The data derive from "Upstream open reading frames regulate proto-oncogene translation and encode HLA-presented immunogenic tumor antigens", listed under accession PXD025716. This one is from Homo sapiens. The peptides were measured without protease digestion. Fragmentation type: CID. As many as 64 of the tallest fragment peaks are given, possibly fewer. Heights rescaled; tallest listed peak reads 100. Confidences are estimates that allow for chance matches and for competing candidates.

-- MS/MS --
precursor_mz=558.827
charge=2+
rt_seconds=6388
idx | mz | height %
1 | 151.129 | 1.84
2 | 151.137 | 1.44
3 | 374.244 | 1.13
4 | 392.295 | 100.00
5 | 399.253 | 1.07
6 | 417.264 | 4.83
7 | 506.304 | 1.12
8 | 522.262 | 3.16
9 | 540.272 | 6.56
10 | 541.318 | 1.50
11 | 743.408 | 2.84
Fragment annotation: 743.408 (y7+); 374.244 (b3+ +FLL)
Interpretation: FLLPAGWILS (prob. 60%)
Precursor neutral mass: 1115.639 Da